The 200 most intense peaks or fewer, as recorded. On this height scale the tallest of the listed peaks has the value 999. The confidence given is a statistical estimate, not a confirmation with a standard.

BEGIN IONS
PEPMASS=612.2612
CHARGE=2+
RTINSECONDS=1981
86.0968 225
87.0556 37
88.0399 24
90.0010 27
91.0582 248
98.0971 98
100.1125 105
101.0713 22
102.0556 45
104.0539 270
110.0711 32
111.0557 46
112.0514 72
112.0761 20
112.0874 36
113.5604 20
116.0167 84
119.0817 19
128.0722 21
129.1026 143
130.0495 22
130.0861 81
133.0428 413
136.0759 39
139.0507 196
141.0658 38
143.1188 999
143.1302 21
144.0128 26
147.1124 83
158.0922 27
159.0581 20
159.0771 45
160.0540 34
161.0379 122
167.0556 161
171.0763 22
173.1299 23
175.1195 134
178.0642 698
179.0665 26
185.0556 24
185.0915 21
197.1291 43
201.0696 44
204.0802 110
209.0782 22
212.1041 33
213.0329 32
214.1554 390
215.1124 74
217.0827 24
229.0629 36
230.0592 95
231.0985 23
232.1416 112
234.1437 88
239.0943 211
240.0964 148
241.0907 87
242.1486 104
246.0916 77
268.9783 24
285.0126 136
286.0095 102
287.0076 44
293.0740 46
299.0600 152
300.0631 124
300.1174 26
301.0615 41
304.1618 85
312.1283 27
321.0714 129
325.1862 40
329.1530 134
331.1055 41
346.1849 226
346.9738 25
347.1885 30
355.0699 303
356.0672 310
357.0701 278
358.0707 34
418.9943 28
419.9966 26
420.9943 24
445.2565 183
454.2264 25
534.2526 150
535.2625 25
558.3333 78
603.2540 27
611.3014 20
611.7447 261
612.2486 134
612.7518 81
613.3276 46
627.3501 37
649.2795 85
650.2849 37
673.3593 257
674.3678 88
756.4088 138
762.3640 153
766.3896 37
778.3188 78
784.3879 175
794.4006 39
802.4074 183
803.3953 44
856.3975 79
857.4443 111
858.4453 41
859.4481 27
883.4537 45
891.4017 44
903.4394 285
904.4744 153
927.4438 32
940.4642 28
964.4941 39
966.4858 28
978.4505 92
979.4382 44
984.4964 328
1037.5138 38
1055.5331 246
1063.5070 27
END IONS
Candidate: MNSELDTEER (prob. 0.90)
Modifications: none | Formula: C47H78N14O22S | Precursor mass error: -4.7 ppm | Backbone bonds with an ion: 7 of 9 | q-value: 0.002 | Species: Trypanosoma brucei
Peak assignments:
104.05  imm. M
86.10  imm. L/I
762.36  y6
534.25  y4
175.12  y1
649.28  y5
304.16  y2
246.09  b2
102.06  imm. E
891.40  y7
650.28  y5+i
87.06  imm. N
112.09  imm. R-NH3
229.06  b2-NH3
158.09  y1-NH3
603.25  precursor-H2O²⁺
88.04  imm. D

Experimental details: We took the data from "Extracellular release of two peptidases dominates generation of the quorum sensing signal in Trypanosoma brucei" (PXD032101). The sample originates from Trypanosoma brucei. The study asks which peptidases bloodstream Trypanosoma brucei release, since these generate the oligopeptide quorum-sensing signal that drives stumpy-form differentiation. Proteins released into serum-free medium by slender forms, stumpy forms and stumpy forms 3 h or 6 h into differentiation were analysed in biological triplicate. Candidate peptidases were then tested by inducible overexpression and knockout in mouse infections. Conditions of this sample: material: culture supernatant (released proteins); medium: Creek's Minimal Medium without serum; time: stumpy form; extract: acetone-precipitated protein, in-gel trypsin digest. For digestion, trypsin was used. Run on Q Exactive.